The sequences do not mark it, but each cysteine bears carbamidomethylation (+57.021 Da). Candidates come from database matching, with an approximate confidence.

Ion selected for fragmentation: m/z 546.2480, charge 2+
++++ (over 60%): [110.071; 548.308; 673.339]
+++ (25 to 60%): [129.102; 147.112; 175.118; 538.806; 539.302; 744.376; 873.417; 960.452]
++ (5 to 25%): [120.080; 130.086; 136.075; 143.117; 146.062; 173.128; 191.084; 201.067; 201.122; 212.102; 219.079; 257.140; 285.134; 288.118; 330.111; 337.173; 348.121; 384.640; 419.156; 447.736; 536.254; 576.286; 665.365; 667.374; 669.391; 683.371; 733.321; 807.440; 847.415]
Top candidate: MSEAPWNTR 99%
Mods: none
Formula: C46H70N14O15S
Calculated mass: 1090.4866 Da
Termini: one end was not made by the enzyme
Residues the ladder does not order: W6-T8
Assignments:
* 175.118 = y1
* 576.286 = y4
* 673.339 = y5
* 337.173 = y5²⁺
* 744.376 = y6
* 873.417 = y7
* 960.452 = y8
* 219.079 = b2
* 348.121 = b3
* 419.156 = b4
* 201.067 = b2-H2O
* 330.111 = b3-H2O
* 191.084 = a2
* 288.118 = SEA internal

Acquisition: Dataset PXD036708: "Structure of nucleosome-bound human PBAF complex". This one is from Homo sapiens. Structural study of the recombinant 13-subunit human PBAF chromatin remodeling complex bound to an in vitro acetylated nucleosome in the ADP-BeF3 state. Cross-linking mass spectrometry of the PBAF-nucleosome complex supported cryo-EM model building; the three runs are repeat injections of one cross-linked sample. The sample: strain: Expi293F; material: purified recombinant PBAF complex bound to acetylated nucleosome; treatment: DSS cross-linking with ADP-BeF3. Enzymatic digestion was performed using trypsin. Fragmentation by HCD; spectra measured on Q Exactive.